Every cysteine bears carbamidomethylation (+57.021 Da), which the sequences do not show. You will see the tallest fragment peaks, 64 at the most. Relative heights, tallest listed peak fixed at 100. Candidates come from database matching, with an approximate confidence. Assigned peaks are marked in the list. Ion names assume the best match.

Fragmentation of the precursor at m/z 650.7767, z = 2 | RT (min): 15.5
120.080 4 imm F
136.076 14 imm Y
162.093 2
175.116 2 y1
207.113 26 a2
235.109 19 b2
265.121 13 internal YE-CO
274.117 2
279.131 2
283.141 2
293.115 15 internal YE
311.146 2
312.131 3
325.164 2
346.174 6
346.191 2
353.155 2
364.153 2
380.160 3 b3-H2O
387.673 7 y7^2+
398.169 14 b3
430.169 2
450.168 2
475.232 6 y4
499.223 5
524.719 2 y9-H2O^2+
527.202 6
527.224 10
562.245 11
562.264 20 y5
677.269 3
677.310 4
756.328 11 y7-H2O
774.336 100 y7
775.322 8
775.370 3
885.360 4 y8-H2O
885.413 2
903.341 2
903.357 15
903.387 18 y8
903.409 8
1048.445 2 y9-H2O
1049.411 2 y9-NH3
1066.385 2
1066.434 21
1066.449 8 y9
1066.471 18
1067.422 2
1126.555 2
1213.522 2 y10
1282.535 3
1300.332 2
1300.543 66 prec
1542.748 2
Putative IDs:
  SFYEPDSEGNR - high
Theoretical neutral mass: 1299.5368 Da
Explained intensity: 70%
Neutral mass: 1299.539 Da

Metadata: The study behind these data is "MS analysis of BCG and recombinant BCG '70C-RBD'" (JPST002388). Sample details: organism: Mycobacterium bovis BCG; medium: Sauton medium; extract: SDS-PAGE gel band, in-gel trypsin digest. Enzyme used for proteolysis: trypsin. The instrument in this experiment was TripleTOF 5600.